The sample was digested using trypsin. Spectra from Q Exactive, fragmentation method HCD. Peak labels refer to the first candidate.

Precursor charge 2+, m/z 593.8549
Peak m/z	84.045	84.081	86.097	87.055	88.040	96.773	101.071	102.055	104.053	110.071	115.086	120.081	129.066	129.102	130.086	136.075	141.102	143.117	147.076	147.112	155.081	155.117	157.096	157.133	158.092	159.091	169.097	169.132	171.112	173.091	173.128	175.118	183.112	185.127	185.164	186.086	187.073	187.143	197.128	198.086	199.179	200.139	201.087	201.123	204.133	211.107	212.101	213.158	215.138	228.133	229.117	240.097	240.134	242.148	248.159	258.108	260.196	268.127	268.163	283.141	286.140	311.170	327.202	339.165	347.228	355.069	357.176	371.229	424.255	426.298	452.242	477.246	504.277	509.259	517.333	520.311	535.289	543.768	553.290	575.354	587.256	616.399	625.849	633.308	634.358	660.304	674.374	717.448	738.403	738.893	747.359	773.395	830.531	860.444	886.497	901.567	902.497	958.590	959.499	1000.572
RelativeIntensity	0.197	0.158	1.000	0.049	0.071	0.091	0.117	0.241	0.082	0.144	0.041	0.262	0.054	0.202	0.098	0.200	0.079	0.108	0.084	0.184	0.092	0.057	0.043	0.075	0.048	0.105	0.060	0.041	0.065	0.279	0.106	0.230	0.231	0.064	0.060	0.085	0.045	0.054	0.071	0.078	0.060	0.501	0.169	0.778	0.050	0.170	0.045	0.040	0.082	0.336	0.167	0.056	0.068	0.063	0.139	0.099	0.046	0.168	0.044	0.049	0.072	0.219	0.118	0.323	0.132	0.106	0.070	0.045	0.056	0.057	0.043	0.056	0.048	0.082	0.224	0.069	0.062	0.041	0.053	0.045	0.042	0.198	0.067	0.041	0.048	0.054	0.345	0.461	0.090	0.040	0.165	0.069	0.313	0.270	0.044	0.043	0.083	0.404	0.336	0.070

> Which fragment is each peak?
84.045 [immonium E-H2O], 84.081 [immonium K-NH3], 86.097 [immonium L/I], 102.055 [a1], 129.102 [y1-H2O], 130.086 [y1-NH3], 147.112 [y1], 201.123 [a2], 211.107 [b2-H2O], 228.133 [internal VGA], 229.117 [b2], 242.148 [internal GAL], 248.159 [y2], 268.127 [b3-H2O], 286.140 [b3], 339.165 [b4-H2O], 347.228 [y3], 357.176 [b4], 371.229 [internal LTVG], 517.333 [y5], 616.399 [y6], 717.448 [y7], 830.531 [y8], 901.567 [y9], 958.590 [y10]

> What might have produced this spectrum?
EVGALTVGIVTK
Estimated confidence: firm, 99%

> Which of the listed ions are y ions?
y1, y2, y3, y5, y6, y7, y8, y9 and y10.

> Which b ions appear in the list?
b2, b3 and b4.

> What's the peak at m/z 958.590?
At m/z 958.590: y10, corresponding to the last 10 residues (GALTVGIVTK), charge 1+.

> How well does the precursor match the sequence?
-1.4 ppm, based on a calculated m/z of 593.8557.